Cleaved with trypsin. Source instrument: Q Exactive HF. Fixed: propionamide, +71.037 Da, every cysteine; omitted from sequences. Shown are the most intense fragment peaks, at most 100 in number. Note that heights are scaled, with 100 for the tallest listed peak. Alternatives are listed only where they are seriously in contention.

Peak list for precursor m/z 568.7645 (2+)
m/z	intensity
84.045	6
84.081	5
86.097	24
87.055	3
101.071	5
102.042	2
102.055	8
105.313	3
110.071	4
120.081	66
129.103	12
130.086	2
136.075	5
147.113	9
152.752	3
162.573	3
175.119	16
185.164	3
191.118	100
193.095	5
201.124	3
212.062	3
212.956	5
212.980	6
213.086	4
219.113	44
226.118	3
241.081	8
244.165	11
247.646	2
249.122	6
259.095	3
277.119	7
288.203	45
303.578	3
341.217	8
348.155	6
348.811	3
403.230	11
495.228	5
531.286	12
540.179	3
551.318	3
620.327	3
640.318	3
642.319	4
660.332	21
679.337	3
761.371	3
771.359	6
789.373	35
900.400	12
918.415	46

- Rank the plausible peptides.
    AFEEEQDLR (99%)

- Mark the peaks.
  84.045 [Imm-E-H2O], 86.097 [Imm-L/I], 101.071 [Imm-Q], 102.055 [Imm-E], 120.081 [Imm-F], 175.119 [y1], 191.118 [a2], 219.113 [b2], 241.081 [int(EE-H2O)], 249.122 [int(FE-CO)], 259.095 [int(EE)], 277.119 [int(FE)], 288.203 [y2], 348.155 [b3], 403.230 [y3], 531.286 [y4], 642.319 [y5-H2O], 660.332 [y5], 771.359 [y6-H2O], 789.373 [y6], 900.400 [y7-H2O], 918.415 [y7]

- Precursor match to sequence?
  The theoretical m/z is 568.7646, which gives an error of -0.1 ppm.

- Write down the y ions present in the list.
  y1, y2, y3, y4, y5, y6 and y7.

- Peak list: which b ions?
  b2 and b3.

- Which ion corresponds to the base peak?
  Identity of m/z 191.118: a2 - the first 2 residues (AF), charge 1+, minus CO.